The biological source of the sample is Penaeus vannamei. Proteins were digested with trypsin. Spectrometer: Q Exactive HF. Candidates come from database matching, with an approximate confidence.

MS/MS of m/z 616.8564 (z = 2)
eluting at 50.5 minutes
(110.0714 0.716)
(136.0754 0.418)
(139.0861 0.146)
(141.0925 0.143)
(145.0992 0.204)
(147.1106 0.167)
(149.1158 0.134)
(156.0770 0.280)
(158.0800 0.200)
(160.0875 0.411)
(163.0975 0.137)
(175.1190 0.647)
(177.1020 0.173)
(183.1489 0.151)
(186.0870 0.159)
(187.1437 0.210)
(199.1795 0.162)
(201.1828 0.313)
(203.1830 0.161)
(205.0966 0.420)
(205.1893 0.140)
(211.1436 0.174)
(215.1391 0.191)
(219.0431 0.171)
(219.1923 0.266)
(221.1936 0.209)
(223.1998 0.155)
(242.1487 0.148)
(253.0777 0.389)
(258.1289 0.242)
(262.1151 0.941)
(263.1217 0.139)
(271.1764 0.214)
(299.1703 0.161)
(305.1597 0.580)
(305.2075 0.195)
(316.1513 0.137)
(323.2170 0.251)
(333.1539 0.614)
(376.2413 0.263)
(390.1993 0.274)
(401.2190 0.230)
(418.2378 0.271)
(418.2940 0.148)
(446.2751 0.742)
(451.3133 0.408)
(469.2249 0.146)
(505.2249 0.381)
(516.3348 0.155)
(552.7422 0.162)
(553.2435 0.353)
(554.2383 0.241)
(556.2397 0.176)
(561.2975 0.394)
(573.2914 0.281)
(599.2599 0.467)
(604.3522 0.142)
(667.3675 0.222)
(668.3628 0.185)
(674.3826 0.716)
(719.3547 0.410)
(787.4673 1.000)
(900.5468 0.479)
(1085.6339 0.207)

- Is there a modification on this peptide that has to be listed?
  None.

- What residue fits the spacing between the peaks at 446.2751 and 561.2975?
  The residue mass of aspartate (D) is 115.0269, which matches the gap of 115.0224.

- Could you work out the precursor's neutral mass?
  1231.698 Da, the result of (m/z minus 1.00728) times 2.

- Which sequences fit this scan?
  FGGAIIIDSIAR
Probability: 99%

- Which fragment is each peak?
  175.1190 [y1] | 177.1020 [a2] | 186.0870 [GGA internal] | 205.0966 [b2] | 242.1487 [GAI internal] | 262.1151 [b3] | 299.1703 [GGAI internal] | 305.1597 [a4] | 316.1513 [IDS internal] | 333.1539 [b4] | 446.2751 [y4] | 561.2975 [y5] | 674.3826 [y6] | 787.4673 [y7] | 900.5468 [y8] | 1085.6339 [y11]

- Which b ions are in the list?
  b2, b3 and b4.

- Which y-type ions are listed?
  y1, y4, y5, y6, y7, y8 and y11.

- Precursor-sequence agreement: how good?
  The computed m/z is 616.8535; the error is therefore +4.7 ppm.

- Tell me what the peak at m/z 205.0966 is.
  m/z 205.0966 = b2; the first 2 residues (FG), charge 1+.